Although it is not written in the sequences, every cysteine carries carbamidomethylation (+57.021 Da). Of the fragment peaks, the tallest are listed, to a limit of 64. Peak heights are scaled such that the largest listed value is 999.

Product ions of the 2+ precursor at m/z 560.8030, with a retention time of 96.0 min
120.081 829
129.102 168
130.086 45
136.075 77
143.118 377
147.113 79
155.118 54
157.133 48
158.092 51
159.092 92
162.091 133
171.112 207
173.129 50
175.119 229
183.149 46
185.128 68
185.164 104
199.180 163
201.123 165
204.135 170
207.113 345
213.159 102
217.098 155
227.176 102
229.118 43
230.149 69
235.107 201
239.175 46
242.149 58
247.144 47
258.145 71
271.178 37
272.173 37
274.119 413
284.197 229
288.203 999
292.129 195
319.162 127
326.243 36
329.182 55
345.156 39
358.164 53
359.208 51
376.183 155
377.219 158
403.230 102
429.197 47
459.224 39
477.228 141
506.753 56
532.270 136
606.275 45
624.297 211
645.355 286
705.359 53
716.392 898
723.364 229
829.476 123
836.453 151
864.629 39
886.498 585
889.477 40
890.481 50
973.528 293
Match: FSGIALEDLR
Conf.: 0.99
Elemental formula: C50H81N13O16
Calculated monoisotopic mass: 1119.5924 Da
Precursor mass error: -0.9 ppm
From protein: Solute carrier family 35 member F5 (SLC35F5, Q8WV83)
Neutral mass: 1119.591 Da
Order not shown by the fragments: none
Peak identities:
- y1, 175.119
- y2, 288.203
- y3, 403.230
- y4, 532.270
- y5, 645.355
- y6, 716.392
- y7, 829.476
- y8, 886.498
- y9, 973.528
- b2, 235.107
- b3, 292.129
- y1-NH3, 158.092
- y2-NH3, 271.178
- b2-H2O, 217.098
- b3-H2O, 274.119
- a2, 207.113
- int GI-CO, 143.118
- int IA-CO, 157.133
- int GI, 171.112
- int IA, 185.128
- int DL-CO, 201.123
- int DL, 229.118
- int GIA, 242.149
- int SGI, 258.145
- int SGIA, 329.182
- int ALED, 429.197
- F immonium, 120.081

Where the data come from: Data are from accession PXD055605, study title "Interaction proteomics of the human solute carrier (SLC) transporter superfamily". Sample origin: Homo sapiens. Experimental condition: strain: HEK 293 Jump In T-REx; material: cells; genotype: overexpression of strep-HA-tagged SLC15A3; treatment: doxycycline induction; dose: 1 µg/mL doxycycline; time: 24 h induction; medium: high-glucose DMEM with 10% FBS; extract: StrepTactin affinity purification. The peptides come from proteins digested with trypsin. The instrument was Q Exactive, and the fragmentation method was HCD.